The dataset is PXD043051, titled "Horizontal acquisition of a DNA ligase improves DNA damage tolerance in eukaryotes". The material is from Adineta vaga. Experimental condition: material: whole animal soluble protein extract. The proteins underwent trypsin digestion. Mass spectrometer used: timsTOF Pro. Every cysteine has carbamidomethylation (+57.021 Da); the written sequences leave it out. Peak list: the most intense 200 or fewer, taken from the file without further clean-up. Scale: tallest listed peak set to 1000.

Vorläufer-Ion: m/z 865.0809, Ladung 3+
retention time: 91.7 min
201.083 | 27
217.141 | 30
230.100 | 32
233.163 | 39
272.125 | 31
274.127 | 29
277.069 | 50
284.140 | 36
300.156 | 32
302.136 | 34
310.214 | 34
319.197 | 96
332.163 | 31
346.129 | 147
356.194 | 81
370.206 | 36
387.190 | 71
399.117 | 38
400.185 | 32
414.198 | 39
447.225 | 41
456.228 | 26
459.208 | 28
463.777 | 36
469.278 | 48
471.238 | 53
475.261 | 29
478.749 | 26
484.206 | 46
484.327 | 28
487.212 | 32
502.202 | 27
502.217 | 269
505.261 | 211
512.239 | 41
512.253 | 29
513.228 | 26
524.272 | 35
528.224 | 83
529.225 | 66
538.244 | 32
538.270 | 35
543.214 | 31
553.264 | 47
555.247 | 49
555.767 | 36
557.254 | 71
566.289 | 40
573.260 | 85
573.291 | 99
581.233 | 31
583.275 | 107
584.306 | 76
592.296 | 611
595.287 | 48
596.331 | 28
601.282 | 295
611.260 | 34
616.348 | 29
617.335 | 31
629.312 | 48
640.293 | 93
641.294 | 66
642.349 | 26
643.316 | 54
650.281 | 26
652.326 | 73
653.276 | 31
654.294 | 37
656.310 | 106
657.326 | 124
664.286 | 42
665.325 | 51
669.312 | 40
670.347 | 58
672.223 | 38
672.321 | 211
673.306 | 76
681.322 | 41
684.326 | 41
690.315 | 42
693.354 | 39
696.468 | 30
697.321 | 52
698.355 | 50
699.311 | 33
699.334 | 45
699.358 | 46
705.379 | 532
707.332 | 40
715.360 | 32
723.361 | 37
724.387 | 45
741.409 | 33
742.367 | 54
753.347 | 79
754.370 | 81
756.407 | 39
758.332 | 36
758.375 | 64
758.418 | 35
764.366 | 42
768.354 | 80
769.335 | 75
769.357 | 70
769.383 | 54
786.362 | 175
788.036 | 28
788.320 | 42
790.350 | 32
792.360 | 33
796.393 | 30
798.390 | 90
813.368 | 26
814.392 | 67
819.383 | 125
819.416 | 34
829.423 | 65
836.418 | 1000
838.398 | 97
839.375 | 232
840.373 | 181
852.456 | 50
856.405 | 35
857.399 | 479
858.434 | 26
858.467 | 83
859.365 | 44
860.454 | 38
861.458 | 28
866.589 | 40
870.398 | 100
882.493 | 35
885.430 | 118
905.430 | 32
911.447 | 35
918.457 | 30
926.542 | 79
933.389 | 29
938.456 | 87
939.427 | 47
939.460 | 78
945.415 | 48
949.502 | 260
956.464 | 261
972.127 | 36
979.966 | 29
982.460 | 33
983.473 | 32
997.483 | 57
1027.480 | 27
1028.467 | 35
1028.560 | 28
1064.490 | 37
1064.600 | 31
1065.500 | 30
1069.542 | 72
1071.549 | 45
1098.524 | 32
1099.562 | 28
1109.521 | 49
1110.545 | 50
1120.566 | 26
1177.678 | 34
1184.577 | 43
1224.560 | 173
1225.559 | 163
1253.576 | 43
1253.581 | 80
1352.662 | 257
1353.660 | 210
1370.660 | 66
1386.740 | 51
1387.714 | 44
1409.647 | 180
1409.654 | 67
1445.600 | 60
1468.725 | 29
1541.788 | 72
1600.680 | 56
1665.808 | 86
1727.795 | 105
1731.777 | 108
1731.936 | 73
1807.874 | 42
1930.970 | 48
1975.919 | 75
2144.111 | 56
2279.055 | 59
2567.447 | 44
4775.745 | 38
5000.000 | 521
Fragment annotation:
m/z 319.197: y3
m/z 505.261: y5
m/z 592.296: y6
m/z 705.379: y7
m/z 836.418: y8
m/z 949.502: y9
m/z 475.261: y9^2+
m/z 1109.521: y10
m/z 1224.560: y11
m/z 1409.647: y13
m/z 819.383: y15^2+
m/z 1807.874: y17
m/z 300.156: b3
m/z 387.190: b4
m/z 502.217: b5
m/z 601.282: b6
m/z 672.321: b7
m/z 786.362: b8
m/z 857.399: b9
m/z 956.464: b10
m/z 1069.542: b11
m/z 1184.577: b12
m/z 1975.919: y19-NH3
m/z 484.206: b5-H2O
m/z 583.275: b6-H2O
m/z 768.354: b8-H2O
m/z 769.335: b8-NH3
m/z 938.456: b10-H2O
m/z 573.291: a6
m/z 302.136: internal VSD
m/z 332.163: internal MLS
m/z 356.194: internal VANA
m/z 400.185: internal DVAN
m/z 414.198: internal LDNA
m/z 769.357: b8-H2O M+1
m/z 939.460: b10-H2O M+1
m/z 1225.559: y11 M+1
Assignment: AEVSDVANAVLDNADCIMLSGETAK
Probability correct: 99%
Mass error: +6.2 ppm | Intensity explained: 42% | Cleavages seen: 18 of 24 | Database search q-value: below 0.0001 | Measured neutral mass: 2592.221 Da | Order taken from the database: A1-V3, N13-A14, G21-E22, T23-K25